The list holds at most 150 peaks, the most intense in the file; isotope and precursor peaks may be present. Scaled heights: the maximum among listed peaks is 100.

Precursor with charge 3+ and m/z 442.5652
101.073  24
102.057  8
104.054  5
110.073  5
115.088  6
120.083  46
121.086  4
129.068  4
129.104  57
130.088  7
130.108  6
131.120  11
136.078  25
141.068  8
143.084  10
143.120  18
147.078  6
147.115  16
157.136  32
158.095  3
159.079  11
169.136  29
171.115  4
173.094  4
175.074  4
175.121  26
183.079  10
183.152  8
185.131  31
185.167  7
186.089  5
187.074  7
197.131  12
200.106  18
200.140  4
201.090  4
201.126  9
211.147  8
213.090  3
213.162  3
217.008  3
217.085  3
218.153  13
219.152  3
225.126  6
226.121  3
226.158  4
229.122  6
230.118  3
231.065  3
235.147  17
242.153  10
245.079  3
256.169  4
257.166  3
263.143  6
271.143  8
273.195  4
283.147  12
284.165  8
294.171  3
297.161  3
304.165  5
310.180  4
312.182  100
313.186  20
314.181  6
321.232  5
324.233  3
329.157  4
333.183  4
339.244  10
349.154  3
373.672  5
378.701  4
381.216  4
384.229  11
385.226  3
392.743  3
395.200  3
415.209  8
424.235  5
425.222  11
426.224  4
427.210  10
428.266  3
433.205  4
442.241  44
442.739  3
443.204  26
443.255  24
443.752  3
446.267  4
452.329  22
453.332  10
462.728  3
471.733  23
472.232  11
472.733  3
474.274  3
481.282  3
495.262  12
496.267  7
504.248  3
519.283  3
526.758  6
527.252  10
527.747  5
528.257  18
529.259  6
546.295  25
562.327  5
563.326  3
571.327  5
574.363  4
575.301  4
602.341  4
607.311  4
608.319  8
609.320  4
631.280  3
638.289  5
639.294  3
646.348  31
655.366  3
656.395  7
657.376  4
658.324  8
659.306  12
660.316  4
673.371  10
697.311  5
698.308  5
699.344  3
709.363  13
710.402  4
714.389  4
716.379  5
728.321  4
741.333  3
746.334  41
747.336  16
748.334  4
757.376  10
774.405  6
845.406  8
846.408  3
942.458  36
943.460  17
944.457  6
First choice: IAAQPVSMTDHR
Match confidence: very high, 99%
Chemical formula: C55H92N18O18S; Error: +13.6 ppm; Intensity explained: 37%; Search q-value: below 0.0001; From protein: YpmS family protein (KII88_06220, A0AB35FZM0); Position in protein: 40-51; Precursor neutral mass: 1324.674 Da
Annotation: 101.073 [immonium Q]; 104.054 [immonium M]; 110.073 [immonium H]; 157.136 [a2]; 158.095 [y1-NH3]; 175.121 [y1]; 185.131 [b2]; 256.169 [b3]; 271.143 [int(AAQ)]; 284.165 [int(PVS)]; 294.171 [y2-H2O]; 297.161 [int(AQP)]; 312.182 [y2]; 313.186 [y2 M+1]; 373.672 [y6++]; 384.229 [b4]; 415.209 [int(PVSM)]; 427.210 [y3]; 462.728 [y8-H2O++]; 471.733 [y8++]; 472.232 [y8++ M+1]; 472.733 [y8++ M+2]; 481.282 [b5]; 526.758 [y9-H2O++]; 527.252 [y9-NH3++]; 528.257 [y4]; 529.259 [y4 M+1]; 631.280 [int(PVSMTD)]; 659.306 [y5]; 660.316 [y5 M+1]; 728.321 [y6-H2O]; 746.334 [y6]; 747.336 [y6 M+1]; 748.334 [y6 M+2]; 845.406 [y7]; 846.408 [y7 M+1]; 942.458 [y8]; 943.460 [y8 M+1]; 944.457 [y8 M+2]

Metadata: Sample conditions: material: bacterial cells; medium: meat simulation medium; time: exponential growth phase. The peptides result from digestion with trypsin. For these measurements the instrument was Q Exactive HF-X and fragmentation was done by HCD.